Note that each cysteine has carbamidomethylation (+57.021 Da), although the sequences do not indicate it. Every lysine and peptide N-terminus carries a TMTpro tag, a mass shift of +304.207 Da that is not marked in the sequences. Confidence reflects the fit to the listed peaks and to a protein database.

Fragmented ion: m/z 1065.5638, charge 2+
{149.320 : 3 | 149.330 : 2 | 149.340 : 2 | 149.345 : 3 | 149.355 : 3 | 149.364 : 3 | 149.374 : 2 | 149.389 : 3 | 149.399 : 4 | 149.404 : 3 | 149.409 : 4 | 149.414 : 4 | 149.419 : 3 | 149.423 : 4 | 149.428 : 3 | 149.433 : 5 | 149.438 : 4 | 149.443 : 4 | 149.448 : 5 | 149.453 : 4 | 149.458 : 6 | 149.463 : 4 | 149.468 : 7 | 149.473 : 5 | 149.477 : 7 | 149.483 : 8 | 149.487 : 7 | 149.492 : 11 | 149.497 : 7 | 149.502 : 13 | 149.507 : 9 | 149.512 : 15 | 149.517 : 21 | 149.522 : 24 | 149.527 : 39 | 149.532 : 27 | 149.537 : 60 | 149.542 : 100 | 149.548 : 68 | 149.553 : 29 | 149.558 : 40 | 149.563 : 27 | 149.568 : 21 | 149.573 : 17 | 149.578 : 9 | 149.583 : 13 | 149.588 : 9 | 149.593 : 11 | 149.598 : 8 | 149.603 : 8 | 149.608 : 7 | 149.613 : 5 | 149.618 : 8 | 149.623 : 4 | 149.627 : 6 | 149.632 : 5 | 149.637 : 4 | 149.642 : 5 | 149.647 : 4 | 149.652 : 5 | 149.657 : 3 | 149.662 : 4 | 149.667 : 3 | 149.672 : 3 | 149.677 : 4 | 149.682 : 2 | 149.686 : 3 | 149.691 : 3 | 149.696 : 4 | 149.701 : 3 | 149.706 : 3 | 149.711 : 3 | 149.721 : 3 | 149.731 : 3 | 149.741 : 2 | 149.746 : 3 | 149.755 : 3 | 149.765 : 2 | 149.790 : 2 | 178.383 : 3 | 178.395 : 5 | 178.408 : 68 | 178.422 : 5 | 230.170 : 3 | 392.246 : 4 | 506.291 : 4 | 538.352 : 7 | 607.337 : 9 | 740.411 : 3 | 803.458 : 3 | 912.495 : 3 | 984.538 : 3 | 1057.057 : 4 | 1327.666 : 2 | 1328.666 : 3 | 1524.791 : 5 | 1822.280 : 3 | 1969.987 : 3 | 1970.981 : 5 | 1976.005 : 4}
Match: SNTPVNETATASDSK (30%); alternatively something unlisted (70%)
Neutral mass: 2129.113 Da
Marked peaks:
392.246  b1
506.291  b2
538.352  y2
607.337  b3
740.411  y4
803.458  b5
912.495  y6
1057.057  precursor-NH3(2+)
1327.666  y10
1328.666  y10 13C

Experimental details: This sample is of Homo sapiens origin. Conditions of this sample: strain: HCT116; material: cell lysate; extract: soluble fraction after 48-58 °C heat gradient; multiplexed treatments: water control, O-acetyl-ADP-ribose, ADP-ribose, nicotinamide, NAD, AMP (1 mM each). The enzyme used for digestion was trypsin. Measured on Orbitrap Fusion Lumos (HCD).